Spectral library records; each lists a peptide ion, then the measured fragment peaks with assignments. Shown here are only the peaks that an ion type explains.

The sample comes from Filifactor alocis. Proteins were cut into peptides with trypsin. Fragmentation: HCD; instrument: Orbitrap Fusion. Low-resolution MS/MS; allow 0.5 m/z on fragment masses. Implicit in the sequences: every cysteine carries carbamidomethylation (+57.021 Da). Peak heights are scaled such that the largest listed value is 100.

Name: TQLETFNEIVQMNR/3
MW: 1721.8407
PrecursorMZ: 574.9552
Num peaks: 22
175.10 9 y1
213.10 5 b2-NH3
230.00 25 b2
324.13 11 y5(2+)
420.29 24 y3
454.26 8 b4-H2O
472.21 8 b4
531.24 9 y4-NH3
548.18 59 y4
549.21 9 y4 M+1
630.32 8 y5-NH3
647.25 100 y5
648.25 23 y5 M+1
720.33 9 b6
760.30 24 y6
761.35 9 y6 M+1
816.37 5 b7-H2O
834.35 7 b7
946.33 5 b8-NH3
963.35 15 b8
964.26 7 b8 M+1
1003.36 5 y8
Estimated confidence: 99%

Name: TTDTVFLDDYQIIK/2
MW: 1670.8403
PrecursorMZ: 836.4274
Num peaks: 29
147.06 7 y1
174.97 10 a2
185.05 9 b2-H2O
203.07 14 b2
242.21 5 y2-H2O
260.18 10 y2
300.12 10 b3-H2O
318.03 18 b3
373.34 9 y3
401.16 17 b4-H2O
419.19 22 b4
420.19 6 b4 M+1
484.28 5 y4-NH3
490.19 6 a5
500.30 9 b5-H2O
501.20 10 y4 or b5-NH3
518.13 9 b5
664.37 11 y5
779.30 7 y6
827.43 5 prec-H2O(2+)
894.44 19 y7
1007.42 43 y8
1008.43 13 b9
1154.42 100 y9
1155.46 52 y9 M+1
1253.52 9 y10
1354.70 5 y11
1469.67 6 y12
1470.65 6 y12 M+1
Estimated confidence: 99%

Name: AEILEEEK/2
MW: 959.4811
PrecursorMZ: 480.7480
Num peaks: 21
147.06 7 y1
173.02 99 a2
201.00 93 b2
258.02 17 y2-H2O
276.07 23 y2
314.17 10 b3
387.20 15 y3-H2O
405.21 23 y3
471.72 3 prec-H2O(2+)
516.15 14 y4-H2O
534.15 47 y4
535.18 7 y4 M+1
629.27 4 y5-H2O
647.31 87 y5
648.35 20 y5 M+1
742.28 5 y6-H2O
760.43 100 y6
761.32 28 y6 M+1
871.36 7 y7-H2O
889.40 9 y7
890.44 5 y7 M+1
Estimated confidence: 99%

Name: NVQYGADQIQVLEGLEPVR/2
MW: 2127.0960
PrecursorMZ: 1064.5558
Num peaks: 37
186.10 52 a2
214.13 29 b2
342.16 67 b3
371.27 89 y3
372.17 14 y3 M+1
500.17 45 y4
501.29 16 y4 M+1
505.22 20 b4
616.28 14 b6-NH3
633.15 12 b6
670.39 73 y6
671.28 22 y6 M+1
799.34 36 y7
800.27 15 y7 M+1
859.32 13 b8-NH3
876.18 11 b8
912.37 78 y8
913.37 39 y8 M+1
949.03 39 y17-H2O(2+)
958.12 17 y17(2+)
972.31 9 b9-NH3
989.34 18 b9
990.31 11 b9 M+1
1011.49 57 y9
1012.64 21 y9 M+1
1139.54 100 y10
1140.47 51 y10 M+1
1252.64 33 y11
1253.67 29 y11 M+1
1380.67 32 y12
1381.66 21 y12 M+1
1495.76 31 y13
1496.72 16 y13 M+1
1497.59 17 b14-H2O
1623.69 51 y15
1624.70 54 y15 M+1
1769.80 9 y16-NH3
Estimated confidence: 99%

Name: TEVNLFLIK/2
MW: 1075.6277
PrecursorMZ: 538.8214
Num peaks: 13
147.05 100 y1
203.09 89 a2
231.04 91 b2
260.17 28 y2
330.01 11 b3
373.21 21 y3
520.51 43 y4
616.35 10 y5-NH3
633.45 16 y5
747.36 54 y6
748.48 28 y6 M+1
846.44 90 y7
847.46 59 y7 M+1
Estimated confidence: 99%